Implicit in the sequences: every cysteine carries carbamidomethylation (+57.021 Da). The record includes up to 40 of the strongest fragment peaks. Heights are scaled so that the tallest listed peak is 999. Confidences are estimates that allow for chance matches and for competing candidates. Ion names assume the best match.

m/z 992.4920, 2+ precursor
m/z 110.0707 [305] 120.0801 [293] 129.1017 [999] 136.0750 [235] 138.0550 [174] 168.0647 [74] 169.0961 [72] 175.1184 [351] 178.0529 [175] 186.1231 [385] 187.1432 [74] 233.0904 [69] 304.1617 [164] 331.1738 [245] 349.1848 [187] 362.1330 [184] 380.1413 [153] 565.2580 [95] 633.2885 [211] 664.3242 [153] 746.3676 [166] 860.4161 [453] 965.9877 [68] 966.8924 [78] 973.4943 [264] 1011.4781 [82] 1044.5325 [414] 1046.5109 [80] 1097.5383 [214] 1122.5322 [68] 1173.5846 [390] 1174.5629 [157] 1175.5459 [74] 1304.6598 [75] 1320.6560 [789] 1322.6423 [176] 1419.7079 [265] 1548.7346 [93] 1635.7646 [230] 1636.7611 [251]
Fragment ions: y1 +R (175.1184), y2 +E (304.1617), y5 +TNN (633.2885), y6 +I (746.3676), y7 +N (860.4161), y8 +I (973.4943), y9 +A (1044.5325), y10 +E (1173.5846), y11 +F (1320.6560), y12 +V (1419.7079), y13 +E (1548.7346), y14 +S (1635.7646), b2 +GK (186.1231), b3 +Y (349.1848), b5 +SE (565.2580), b6 +V (664.3242), b9 +FEA (1011.4781), b2-NH3 (169.0961), b3-H2O (331.1738), int. YSE-H2O (362.1330), int. YSE (380.1413), imm F (120.0801), imm Y (136.0750), y14 13C (1636.7611)
Peptide call: GKYSEVFEAINITNNER, secure, 99%
Modified residues: none | Formula: C86H134N24O30 | Calculated mass: 1982.9698 Da | Share of listed intensity explained: 68% | Bond coverage: 13 of 16 | Source protein: Casein kinase II subunit alpha' (Csnk2a2, O54833) | Location: 49-65 | Protein's organism: Mus musculus | Order taken from the database: G1-K2, T13-N15

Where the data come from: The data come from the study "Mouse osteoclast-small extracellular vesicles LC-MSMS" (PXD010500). The sample under study is from Mus musculus. Proteolysis: trypsin. Instrument of acquisition: Q Exactive.